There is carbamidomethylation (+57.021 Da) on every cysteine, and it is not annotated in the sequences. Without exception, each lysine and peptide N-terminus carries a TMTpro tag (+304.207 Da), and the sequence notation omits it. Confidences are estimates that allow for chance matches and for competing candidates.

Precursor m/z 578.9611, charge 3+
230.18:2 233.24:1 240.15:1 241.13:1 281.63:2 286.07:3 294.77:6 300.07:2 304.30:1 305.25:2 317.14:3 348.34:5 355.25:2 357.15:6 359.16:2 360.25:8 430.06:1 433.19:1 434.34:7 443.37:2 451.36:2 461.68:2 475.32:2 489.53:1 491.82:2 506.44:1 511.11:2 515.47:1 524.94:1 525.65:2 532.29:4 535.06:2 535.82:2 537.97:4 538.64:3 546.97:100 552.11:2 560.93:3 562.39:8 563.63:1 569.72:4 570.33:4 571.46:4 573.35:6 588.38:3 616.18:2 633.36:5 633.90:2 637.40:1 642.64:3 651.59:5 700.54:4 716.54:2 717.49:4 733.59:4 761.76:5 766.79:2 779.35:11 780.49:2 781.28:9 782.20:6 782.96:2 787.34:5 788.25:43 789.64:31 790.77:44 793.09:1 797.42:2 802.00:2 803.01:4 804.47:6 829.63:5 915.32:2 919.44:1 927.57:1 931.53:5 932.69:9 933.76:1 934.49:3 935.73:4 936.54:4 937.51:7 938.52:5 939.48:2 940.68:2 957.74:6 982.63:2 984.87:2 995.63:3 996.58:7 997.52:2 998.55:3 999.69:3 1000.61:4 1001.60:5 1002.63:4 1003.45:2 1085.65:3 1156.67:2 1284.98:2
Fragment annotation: 434.34 is b1; 562.39 is b2; 570.33 is y4-H2O; 588.38 is y4; 633.36 is b3; 651.59 is y10 2+; 716.54 is b9 2+; 717.49 is y5; 781.28 is b10 2+
Matches: {"EQAQQEEQRER": 0.99}
Mods: only the fixed ones
Molecular formula: C63[13C]7H116N22[15N]2O27
Monoisotopic mass: 1733.8617 Da
Precursor error: -0.1 ppm
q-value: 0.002
From protein: Transcription factor EB (Tfeb, Q9R210)
Location: 14-24
Measured neutral mass: 1733.861 Da

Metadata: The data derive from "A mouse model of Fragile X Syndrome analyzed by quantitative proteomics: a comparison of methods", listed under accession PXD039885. In terms of species, the sample is from Mus musculus. Conditions of this sample: material: cerebellum; tmt mix: wild type and Fmr1 knockout. Digestion: trypsin. Tandem mass spectra were obtained on Orbitrap Eclipse by means of HCD fragmentation. MS2 resolution: low (0.5 m/z tolerance).